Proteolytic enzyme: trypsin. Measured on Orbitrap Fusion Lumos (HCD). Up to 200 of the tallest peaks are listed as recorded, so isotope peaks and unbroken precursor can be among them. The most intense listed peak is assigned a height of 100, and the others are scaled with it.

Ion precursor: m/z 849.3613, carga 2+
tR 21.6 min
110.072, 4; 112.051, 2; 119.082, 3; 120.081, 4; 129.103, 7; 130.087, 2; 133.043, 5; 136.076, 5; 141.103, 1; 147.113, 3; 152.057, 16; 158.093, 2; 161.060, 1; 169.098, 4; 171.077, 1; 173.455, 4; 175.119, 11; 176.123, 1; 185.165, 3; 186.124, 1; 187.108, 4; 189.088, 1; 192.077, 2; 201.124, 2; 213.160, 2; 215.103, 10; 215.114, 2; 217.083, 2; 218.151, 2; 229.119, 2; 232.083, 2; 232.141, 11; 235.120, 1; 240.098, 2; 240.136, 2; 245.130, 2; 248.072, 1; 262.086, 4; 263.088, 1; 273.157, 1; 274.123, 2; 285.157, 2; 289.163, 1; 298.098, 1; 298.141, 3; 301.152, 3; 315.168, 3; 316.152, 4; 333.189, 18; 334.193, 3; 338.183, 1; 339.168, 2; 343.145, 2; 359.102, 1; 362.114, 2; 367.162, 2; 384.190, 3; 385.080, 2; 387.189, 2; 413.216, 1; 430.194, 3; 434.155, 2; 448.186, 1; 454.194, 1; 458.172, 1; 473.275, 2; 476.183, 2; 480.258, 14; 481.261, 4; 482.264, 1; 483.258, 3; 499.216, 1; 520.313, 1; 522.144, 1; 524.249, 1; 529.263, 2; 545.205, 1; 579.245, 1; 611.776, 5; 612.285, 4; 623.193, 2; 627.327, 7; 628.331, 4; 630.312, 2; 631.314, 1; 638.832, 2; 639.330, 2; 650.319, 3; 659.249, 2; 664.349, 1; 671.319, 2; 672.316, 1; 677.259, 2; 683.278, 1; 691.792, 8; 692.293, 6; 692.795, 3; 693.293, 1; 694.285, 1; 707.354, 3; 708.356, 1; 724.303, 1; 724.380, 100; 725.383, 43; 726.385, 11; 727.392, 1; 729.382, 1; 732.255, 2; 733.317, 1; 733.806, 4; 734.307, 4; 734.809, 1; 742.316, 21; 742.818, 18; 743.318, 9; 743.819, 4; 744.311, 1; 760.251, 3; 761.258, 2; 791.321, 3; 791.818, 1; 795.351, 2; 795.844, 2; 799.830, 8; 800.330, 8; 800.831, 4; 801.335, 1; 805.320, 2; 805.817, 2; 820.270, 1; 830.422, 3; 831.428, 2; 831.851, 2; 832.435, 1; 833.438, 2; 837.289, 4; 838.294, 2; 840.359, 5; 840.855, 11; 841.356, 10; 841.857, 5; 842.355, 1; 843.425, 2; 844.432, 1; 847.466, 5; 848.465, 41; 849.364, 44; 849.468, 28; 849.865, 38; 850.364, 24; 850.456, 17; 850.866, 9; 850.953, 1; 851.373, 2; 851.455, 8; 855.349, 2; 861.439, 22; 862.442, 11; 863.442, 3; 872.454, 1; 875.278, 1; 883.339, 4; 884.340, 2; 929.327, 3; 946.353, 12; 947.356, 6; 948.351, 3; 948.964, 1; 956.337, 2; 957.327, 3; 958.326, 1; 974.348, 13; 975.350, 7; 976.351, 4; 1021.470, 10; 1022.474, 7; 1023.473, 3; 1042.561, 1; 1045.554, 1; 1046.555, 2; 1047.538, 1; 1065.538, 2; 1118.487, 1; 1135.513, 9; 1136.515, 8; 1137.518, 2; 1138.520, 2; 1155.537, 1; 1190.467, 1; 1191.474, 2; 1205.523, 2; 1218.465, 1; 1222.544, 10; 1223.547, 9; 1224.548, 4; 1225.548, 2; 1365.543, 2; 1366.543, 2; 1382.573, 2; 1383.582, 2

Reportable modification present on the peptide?
Yes, modified as follows: carbamidomethylation on C4 and carbamidomethylation on C7.

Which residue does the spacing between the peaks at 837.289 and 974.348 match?
The gap equals 137.059 and corresponds to histidine (H), which has a residue mass of 137.059.

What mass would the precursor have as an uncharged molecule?
1696.708 Da, where the mass equals 2 times (m/z − 1.00728).

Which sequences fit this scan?
VDTC[Carbamidomethyl]SNC[Carbamidomethyl]HPFFTGR
Confidence: 0.99

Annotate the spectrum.
110.072 (imm. H), 120.081 (imm. F), 133.043 (imm. C(cam)), 158.093 (y1-NH3), 175.119 (y1), 176.123 (y1 iso1), 187.108 (a2), 189.088 (int(DT-CO)), 215.103 (b2), 215.114 (y2-NH3), 217.083 (int(DT)), 232.141 (y2), 235.120 (int(HP)), 245.130 (int(PF)), 248.072 (int(C[Carbamidomethyl]S)), 262.086 (int(TC[Carbamidomethyl])), 263.088 (int(TC[Carbamidomethyl]) iso1), 298.098 (int(C[Carbamidomethyl]H)), 298.141 (b3-H2O), 316.152 (b3), 333.189 (y3), 334.193 (y3 iso1), 362.114 (int(C[Carbamidomethyl]SN)), 448.186 (a4), 458.172 (b4-H2O), 476.183 (b4), 480.258 (y4), 481.261 (y4 iso1), 482.264 (y4 iso2), 522.144 (int(C[Carbamidomethyl]SNC[Carbamidomethyl])), 545.205 (b5-H2O), 611.776 (y10^2), 627.327 (y5), 628.331 (y5 iso1), 659.249 (b6-H2O), 677.259 (b6), 683.278 (b11^2), 691.792 (y11^2), 692.293 (y11^2 iso1), 692.795 (y11^2 iso2), 693.293 (y11^2 iso3), 707.354 (y6-NH3), 708.356 (y6-NH3 iso1), 724.380 (y6), 725.383 (y6 iso1), 726.385 (y6 iso2), 727.392 (y6 iso3), 733.317 (y12-H2O^2), 742.316 (y12^2), 742.818 (y12^2 iso1), 743.318 (y12^2 iso2), 743.819 (y12^2 iso3), 791.321 (y13-NH3^2), 791.818 (y13-NH3^2 iso1), 799.830 (y13^2), 800.330 (y13^2 iso1), 800.831 (y13^2 iso2), 801.335 (y13^2 iso3), 820.270 (b7-NH3), 837.289 (b7), 838.294 (b7 iso1), 840.359 (p-H2O^2), 840.855 (p-NH3^2), 841.356 (p-NH3^2 iso1), 841.857 (p-NH3^2 iso2), 842.355 (p-NH3^2 iso3), 843.425 (y7-H2O), 844.432 (y7-H2O iso1), 849.364 (p^2), 849.865 (p^2 iso1), 850.364 (p^2 iso2), 850.866 (p^2 iso3), 861.439 (y7), 862.442 (y7 iso1), 863.442 (y7 iso2), 946.353 (a8), 947.356 (a8 iso1), 948.351 (a8 iso2), 956.337 (b8-H2O), 957.327 (b8-NH3), 958.326 (b8-NH3 iso1), 974.348 (b8), 975.350 (b8 iso1), 976.351 (b8 iso2), 1021.470 (y8), 1022.474 (y8 iso1), 1023.473 (y8 iso2), 1118.487 (y9-NH3), 1135.513 (y9), 1136.515 (y9 iso1), 1137.518 (y9 iso2), 1138.520 (y9 iso3), 1205.523 (y10-NH3), 1218.465 (b10), 1222.544 (y10), 1223.547 (y10 iso1), 1224.548 (y10 iso2), 1225.548 (y10 iso3), 1365.543 (b11), 1366.543 (b11 iso1), 1382.573 (y11), 1383.582 (y11 iso1)

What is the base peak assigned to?
At m/z 724.380: y6, corresponding to the last 6 residues (PFFTGR), charge 1+.

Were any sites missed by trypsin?
No site was missed.

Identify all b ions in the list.
b2, b3, b4, b6, b7, b8, b10 and b11.

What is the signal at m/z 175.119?
The identity of the m/z 175.119 peak is y1: the last residue (R), charge 1+.